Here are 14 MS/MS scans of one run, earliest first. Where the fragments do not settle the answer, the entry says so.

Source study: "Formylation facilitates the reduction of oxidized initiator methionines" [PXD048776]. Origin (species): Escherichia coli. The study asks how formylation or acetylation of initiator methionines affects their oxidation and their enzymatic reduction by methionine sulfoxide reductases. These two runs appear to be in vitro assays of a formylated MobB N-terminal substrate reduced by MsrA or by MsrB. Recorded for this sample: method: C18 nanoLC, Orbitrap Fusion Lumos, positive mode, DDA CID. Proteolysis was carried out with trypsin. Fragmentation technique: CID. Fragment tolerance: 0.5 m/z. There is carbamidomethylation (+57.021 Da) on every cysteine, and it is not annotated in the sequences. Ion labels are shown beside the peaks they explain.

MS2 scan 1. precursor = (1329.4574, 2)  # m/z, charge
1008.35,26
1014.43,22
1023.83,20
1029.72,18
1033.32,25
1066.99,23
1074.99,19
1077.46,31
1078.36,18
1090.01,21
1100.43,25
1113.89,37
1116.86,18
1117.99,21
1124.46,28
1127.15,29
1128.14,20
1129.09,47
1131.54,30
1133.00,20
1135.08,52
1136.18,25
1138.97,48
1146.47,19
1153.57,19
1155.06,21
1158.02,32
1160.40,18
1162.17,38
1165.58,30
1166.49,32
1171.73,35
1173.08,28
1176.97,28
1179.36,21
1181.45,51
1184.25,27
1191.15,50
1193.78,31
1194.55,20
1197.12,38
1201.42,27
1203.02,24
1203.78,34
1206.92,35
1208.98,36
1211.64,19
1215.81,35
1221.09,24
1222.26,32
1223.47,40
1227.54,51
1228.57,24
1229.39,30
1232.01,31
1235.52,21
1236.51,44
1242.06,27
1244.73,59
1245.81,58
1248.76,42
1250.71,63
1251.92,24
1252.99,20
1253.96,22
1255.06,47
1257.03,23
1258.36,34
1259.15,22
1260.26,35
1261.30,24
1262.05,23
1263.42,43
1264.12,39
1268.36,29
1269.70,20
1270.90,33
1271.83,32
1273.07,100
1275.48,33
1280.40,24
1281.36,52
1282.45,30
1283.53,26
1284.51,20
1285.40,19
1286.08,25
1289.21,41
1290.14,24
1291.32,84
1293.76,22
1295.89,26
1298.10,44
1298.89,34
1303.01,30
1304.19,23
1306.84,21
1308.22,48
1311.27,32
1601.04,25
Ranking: no peptide assigned

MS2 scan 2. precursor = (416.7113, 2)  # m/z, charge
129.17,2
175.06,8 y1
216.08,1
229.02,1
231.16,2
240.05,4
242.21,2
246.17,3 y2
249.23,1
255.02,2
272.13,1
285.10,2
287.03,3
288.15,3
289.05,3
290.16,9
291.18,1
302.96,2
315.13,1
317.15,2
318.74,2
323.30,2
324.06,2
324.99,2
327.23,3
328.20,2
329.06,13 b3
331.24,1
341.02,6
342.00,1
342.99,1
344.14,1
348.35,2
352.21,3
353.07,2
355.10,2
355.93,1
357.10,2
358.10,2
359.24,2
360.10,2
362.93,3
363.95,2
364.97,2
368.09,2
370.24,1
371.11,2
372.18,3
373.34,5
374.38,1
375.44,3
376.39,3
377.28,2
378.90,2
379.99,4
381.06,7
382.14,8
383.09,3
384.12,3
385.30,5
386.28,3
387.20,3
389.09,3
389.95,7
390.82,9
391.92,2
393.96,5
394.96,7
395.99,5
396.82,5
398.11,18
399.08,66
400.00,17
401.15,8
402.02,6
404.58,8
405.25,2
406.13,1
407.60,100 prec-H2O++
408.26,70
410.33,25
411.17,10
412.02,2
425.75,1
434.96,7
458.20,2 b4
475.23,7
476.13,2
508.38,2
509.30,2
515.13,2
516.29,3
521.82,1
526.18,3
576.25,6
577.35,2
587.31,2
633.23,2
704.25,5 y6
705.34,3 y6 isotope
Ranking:
#1 KAEEEAR - 35%

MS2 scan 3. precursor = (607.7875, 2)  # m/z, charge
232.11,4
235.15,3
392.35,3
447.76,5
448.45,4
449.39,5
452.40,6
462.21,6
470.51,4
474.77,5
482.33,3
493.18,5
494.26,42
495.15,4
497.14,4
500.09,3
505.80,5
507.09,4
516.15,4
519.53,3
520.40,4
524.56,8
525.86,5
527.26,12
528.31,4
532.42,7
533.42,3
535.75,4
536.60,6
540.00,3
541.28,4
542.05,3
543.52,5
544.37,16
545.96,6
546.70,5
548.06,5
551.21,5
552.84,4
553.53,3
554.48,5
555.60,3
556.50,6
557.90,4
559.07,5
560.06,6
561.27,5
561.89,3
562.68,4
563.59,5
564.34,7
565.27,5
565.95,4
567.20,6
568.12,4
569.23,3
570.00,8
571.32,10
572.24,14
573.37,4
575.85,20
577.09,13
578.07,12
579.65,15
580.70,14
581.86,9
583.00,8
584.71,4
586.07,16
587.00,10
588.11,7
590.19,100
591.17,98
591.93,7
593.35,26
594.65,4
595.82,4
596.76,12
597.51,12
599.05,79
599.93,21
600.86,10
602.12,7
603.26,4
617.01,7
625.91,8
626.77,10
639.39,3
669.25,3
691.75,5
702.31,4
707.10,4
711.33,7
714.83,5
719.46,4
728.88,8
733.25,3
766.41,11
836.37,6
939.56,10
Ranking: no confident match

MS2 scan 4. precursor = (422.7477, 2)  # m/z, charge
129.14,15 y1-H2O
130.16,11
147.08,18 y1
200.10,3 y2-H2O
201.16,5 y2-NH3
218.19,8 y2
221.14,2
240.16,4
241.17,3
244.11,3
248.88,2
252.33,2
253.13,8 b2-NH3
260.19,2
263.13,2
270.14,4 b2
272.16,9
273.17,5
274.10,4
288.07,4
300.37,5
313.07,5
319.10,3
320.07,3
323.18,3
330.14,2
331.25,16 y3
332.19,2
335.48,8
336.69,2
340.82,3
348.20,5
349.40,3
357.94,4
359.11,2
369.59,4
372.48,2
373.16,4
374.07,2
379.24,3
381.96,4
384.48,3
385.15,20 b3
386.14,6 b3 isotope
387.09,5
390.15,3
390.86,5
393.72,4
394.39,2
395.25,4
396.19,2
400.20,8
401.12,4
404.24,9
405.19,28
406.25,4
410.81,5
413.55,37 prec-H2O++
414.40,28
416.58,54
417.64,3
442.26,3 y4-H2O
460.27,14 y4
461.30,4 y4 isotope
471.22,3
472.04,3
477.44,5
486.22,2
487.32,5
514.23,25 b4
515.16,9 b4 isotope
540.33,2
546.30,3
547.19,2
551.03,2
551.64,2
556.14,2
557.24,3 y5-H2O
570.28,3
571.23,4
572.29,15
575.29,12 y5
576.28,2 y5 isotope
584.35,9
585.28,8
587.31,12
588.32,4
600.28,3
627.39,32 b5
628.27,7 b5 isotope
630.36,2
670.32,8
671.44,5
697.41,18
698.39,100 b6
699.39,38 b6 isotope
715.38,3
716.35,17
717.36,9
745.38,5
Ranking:
#1 LRDELAK - 30%
#2 QGSLLQAK - 20%
#3 QGSLQLAK - 5%

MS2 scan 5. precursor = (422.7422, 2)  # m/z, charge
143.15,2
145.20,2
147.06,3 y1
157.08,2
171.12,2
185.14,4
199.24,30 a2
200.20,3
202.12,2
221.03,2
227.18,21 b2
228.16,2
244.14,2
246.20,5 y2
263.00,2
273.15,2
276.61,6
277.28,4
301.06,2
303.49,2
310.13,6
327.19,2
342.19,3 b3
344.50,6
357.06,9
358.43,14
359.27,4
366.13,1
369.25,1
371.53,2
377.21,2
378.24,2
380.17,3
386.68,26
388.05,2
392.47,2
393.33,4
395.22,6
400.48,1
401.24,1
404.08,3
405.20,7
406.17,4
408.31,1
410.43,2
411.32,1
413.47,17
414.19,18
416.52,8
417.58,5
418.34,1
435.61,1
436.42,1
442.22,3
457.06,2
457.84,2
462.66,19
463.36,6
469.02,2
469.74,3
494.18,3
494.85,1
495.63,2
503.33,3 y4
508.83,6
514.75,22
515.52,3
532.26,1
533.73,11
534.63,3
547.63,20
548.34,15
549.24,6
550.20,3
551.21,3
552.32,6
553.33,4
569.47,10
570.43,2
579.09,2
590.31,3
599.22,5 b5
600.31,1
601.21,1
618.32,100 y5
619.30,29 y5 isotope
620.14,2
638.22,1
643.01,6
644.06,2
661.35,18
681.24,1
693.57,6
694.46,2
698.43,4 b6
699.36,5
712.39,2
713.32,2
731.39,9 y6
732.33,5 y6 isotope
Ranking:
#1 IIDQEVK - 45%

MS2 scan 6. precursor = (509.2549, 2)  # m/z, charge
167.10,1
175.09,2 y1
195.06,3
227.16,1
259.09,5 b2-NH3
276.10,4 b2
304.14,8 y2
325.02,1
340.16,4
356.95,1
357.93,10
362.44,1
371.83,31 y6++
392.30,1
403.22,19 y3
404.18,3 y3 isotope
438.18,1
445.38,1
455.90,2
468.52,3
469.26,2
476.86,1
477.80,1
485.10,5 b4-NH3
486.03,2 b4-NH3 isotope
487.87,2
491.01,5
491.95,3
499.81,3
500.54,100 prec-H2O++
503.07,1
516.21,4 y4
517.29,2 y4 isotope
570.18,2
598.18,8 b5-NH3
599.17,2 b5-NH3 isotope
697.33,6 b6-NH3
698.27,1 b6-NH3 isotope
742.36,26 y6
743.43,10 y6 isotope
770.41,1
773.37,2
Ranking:
#1 QM(+15.99)PEIVER - 90%
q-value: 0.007

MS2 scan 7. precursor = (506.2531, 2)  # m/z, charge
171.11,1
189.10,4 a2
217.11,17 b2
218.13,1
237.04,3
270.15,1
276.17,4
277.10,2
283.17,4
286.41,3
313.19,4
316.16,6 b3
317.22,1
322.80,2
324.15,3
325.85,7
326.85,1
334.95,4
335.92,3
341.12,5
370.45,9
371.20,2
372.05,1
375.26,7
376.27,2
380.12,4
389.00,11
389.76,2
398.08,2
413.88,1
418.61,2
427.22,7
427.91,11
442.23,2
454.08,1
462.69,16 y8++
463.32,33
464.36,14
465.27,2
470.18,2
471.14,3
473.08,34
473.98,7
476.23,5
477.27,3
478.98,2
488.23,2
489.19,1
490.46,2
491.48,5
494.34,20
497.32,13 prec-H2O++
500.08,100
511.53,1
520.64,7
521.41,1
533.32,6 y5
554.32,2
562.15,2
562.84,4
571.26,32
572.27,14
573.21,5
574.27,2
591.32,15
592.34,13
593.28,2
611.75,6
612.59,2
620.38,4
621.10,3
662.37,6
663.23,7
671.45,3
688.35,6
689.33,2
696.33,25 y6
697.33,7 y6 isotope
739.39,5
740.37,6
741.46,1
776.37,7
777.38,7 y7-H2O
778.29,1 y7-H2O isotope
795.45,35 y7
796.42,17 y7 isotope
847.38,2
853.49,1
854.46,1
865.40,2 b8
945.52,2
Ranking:
#1 SEVYSEAVK - 90%
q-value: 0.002

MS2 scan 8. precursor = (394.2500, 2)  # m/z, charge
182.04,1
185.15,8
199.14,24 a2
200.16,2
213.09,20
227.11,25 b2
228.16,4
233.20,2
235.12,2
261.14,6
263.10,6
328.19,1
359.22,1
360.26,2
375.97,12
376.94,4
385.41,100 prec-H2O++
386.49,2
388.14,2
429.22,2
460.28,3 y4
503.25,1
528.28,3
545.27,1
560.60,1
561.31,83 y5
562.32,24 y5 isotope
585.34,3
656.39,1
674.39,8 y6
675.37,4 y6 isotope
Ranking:
#1 ILTALEK - 55%

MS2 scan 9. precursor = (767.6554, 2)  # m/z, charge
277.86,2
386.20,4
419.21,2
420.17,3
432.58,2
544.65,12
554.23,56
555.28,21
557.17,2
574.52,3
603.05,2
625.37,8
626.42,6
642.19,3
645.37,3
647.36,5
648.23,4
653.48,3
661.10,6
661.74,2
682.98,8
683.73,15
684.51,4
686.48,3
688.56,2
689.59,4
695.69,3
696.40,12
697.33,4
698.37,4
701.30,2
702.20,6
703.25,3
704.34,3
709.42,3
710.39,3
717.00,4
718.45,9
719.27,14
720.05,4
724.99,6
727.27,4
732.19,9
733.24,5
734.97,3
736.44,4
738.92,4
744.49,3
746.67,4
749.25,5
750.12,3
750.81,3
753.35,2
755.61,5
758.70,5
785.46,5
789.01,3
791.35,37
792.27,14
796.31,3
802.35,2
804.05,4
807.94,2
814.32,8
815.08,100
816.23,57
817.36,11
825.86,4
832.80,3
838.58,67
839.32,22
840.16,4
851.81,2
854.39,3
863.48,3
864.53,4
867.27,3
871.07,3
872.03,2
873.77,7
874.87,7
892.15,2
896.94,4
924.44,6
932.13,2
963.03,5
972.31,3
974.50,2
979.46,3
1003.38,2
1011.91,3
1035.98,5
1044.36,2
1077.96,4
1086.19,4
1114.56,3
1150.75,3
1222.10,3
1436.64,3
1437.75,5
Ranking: not identified

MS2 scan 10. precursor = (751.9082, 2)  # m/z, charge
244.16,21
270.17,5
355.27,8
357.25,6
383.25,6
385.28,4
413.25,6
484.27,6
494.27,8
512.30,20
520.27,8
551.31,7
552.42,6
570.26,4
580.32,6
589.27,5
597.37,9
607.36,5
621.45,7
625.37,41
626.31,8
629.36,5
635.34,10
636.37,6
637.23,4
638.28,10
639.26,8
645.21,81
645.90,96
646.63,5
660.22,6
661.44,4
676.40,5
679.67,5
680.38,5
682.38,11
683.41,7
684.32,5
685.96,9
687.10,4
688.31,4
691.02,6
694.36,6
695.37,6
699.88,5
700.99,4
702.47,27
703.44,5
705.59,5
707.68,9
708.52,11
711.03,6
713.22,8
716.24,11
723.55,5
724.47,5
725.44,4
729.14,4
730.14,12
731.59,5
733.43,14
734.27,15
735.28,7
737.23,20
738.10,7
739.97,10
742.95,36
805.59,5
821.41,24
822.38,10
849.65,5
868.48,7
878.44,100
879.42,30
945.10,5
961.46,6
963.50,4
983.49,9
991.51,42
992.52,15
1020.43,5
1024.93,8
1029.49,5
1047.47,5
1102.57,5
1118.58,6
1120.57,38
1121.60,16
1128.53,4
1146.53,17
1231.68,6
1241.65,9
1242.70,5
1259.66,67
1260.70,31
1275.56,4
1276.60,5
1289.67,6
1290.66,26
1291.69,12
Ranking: no peptide assigned

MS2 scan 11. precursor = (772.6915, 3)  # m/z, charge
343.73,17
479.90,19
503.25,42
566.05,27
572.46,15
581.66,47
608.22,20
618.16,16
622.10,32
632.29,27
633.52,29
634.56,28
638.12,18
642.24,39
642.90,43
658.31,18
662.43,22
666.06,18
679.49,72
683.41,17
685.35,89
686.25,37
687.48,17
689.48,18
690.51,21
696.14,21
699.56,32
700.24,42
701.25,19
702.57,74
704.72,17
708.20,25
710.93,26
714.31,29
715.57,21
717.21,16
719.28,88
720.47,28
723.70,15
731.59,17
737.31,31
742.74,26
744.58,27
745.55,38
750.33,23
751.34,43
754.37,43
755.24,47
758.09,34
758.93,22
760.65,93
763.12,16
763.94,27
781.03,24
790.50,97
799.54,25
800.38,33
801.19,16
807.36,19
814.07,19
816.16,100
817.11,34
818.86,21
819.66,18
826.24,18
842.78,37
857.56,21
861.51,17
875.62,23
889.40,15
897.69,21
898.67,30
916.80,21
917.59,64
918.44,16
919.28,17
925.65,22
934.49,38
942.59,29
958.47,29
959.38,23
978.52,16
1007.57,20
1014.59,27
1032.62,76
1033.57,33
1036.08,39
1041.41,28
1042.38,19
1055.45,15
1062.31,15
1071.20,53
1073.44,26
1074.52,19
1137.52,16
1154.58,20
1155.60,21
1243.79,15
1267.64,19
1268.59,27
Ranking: unassigned

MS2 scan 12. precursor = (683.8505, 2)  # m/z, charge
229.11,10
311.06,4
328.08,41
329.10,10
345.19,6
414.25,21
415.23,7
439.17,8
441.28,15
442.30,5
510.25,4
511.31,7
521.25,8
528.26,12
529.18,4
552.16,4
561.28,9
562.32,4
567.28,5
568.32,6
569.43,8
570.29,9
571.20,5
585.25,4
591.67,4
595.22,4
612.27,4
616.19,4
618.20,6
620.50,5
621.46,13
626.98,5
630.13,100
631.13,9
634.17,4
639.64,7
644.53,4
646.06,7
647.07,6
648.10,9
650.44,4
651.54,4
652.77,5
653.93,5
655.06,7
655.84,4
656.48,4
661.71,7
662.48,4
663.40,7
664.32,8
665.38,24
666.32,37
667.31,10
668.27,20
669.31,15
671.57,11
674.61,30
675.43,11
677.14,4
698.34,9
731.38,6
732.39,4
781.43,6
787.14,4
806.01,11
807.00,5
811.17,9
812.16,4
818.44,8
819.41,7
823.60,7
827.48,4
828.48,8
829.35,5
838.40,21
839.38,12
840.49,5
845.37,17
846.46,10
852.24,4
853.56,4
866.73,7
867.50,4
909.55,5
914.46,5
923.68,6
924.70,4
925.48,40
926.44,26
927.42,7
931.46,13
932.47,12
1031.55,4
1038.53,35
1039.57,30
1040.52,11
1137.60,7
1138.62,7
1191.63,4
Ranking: no reliable match

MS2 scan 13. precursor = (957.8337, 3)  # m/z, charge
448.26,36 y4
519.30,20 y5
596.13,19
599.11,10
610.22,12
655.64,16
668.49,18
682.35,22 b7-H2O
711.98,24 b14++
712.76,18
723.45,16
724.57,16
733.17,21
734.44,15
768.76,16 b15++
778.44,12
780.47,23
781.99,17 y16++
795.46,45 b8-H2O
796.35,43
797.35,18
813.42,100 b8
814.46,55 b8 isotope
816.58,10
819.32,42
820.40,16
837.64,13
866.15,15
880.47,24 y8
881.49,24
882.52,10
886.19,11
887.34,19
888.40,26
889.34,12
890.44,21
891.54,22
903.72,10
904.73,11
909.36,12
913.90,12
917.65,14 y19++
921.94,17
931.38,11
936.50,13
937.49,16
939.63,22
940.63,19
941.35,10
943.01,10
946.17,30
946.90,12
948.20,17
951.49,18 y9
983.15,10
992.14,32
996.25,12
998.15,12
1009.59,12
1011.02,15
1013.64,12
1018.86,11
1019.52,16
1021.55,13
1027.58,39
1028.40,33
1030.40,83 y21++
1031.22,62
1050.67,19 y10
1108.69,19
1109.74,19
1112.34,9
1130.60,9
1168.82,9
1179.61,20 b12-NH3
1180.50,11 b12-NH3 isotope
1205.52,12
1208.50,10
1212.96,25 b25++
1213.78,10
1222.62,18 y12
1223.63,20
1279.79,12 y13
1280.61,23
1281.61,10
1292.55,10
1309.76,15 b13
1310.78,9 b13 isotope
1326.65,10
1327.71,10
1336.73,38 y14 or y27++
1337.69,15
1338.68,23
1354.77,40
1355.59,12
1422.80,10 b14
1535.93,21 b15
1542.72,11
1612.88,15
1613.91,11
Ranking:
#1 QAQGDISIPQSALIIGGGDVAM(+15.99)DVASTLK - 90%
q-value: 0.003

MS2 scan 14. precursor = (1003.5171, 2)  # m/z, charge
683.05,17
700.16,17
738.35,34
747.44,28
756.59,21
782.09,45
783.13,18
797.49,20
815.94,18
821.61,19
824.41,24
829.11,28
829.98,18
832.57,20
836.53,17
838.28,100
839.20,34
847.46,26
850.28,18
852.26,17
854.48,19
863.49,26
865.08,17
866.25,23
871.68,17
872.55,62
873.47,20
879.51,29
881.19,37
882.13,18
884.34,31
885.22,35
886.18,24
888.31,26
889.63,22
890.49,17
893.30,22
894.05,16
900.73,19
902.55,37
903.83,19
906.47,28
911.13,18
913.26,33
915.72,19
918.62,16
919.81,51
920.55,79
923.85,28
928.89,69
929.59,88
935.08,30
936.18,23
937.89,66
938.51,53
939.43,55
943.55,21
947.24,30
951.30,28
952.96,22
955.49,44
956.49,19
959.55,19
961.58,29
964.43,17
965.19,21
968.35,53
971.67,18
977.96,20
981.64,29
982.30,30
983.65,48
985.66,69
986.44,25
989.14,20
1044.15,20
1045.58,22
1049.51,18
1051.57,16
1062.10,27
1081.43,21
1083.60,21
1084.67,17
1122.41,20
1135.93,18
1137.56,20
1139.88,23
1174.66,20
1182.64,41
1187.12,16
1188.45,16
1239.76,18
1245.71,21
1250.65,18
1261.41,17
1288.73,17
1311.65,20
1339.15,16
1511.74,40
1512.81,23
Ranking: unassigned